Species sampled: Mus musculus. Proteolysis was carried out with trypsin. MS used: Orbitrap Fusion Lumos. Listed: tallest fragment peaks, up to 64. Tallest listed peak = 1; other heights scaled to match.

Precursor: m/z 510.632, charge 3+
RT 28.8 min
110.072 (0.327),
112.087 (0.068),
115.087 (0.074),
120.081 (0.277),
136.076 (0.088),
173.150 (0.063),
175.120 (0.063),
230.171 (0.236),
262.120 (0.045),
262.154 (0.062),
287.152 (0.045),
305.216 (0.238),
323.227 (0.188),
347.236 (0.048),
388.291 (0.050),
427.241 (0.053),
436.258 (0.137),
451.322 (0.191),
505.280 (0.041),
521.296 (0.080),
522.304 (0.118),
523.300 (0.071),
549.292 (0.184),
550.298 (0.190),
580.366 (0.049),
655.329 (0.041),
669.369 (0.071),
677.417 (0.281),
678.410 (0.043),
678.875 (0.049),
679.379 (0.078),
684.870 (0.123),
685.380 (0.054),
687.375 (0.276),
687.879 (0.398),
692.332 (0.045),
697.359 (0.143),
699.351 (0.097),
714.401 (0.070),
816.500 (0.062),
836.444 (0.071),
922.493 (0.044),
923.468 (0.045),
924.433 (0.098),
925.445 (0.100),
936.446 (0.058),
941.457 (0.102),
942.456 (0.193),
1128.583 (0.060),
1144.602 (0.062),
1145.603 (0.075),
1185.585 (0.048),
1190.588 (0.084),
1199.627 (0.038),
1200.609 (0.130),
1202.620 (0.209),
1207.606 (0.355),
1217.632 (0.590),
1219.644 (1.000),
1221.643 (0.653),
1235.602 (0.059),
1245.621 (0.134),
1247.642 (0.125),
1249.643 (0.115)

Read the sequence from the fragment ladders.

Taking the precursor at m/z 510.632 with its charge of 3+, we get a neutral mass of 1528.874 Da.

The y ladder begins at 19.018 (water plus a proton) and is read from the C-terminus:
y1 451.322: +432.304 = K(+304.21)
y2 580.366: +129.044 = E
y3 677.417: +97.051 = P
What is left from the last y ion to MH+: 852.46 = a gap that this step does not resolve

b-ion ladder, read starting at the N-terminus, from a single proton (1.007):
b1 436.258: +435.251 = M with the terminal +304.21
b2 550.298: +114.040 = N
b3 697.359: +147.061 = F

From b 697.359, y 677.417 and the neutral mass: 156.11 = R

The match is (+304.21)-MNFRPEK(+304.21) (calculated mass 1528.868 Da).

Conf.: very high, 99%
Peak assignments:
677.417: y3
120.081: immonium F
305.216: tag ion
451.322: y1
550.298: b2
697.359: b3
436.258: b1
522.304: a2
836.444: b4-NH3
669.369: a3
112.087: immonium R-NH3
816.500: y4-NH3
427.241: b4++
580.366: y2